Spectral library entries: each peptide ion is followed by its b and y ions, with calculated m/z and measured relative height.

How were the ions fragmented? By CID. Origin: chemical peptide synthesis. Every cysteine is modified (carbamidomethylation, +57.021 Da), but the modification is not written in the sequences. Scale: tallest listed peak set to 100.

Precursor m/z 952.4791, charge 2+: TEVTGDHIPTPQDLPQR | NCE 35
303.178 1 y2
330.166 1 b3
400.230 4 y3
427.206 1 b8^2+
431.214 1 b4
475.733 1 b9^2+
477.754 1 y8^2+
488.235 1 b5
513.314 23 y4
526.256 1 b10^2+
526.280 1 y9^2+
574.783 1 b11^2+
582.822 1 y10^2+
603.262 2 b6
628.341 1 y5
651.352 2 y11^2+
696.326 1 b13^2+
708.865 1 y12^2+
737.376 1 y13^2+
740.321 16 b7
756.400 1 y6
787.900 2 y14^2+
801.394 1 b15^2+
837.434 7 y15^2+
853.405 60 b8
853.453 60 y7
865.423 1 b16^2+
901.955 1 y16^2+
954.500 1 y8
1051.505 100 b10
1051.553 100 y9
1148.558 1 b11
1164.637 9 y10
1276.617 1 b12
1301.696 4 y11
1391.644 15 b13
1416.723 1 y12
1473.745 1 y13
1504.728 5 b14
1574.792 1 y14
1601.781 1 b15
1673.861 1 y15
1729.839 1 b16

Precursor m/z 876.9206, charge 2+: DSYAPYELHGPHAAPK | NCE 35
315.203 4 y3
366.130 7 b3
386.240 6 y4
437.167 7 b4
464.262 1 y9^2+
523.299 3 y5
528.783 3 y10^2+
534.219 2 b5
538.738 1 b9^2+
567.249 1 b10^2+
610.315 2 y11^2+
620.352 10 y6
658.841 100 y12^2+
677.373 43 y7
684.304 4 b12^2+
694.359 24 y13^2+
697.283 3 b6
719.823 3 b13^2+
755.341 16 b14^2+
775.891 13 y14^2+
803.868 4 b15^2+
814.432 41 y8
819.407 44 y15^2+
826.325 5 b7
927.516 20 y9
939.409 7 b8
1056.558 8 y10
1076.468 30 b9
1133.490 9 b10
1219.622 5 y11
1230.543 1 b11
1316.675 67 y12
1367.601 6 b12
1387.712 5 y13
1438.639 12 b13
1509.676 34 b14
1550.775 1 y14
1606.729 1 b15

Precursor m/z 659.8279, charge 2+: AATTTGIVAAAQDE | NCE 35
244.129 2 b3
263.087 6 y2
345.177 1 b4
391.146 10 y3
446.225 3 b5
462.183 34 y4
503.246 2 b6
533.220 35 y5
604.257 50 y6
616.330 56 b7
703.326 100 y7
715.398 38 b8
786.436 24 b9
816.410 3 y8
857.473 43 b10
873.431 6 y9
928.510 18 b11
974.479 4 y10
1056.568 11 b12
1075.527 3 y11
1171.595 5 b13
1176.574 1 y12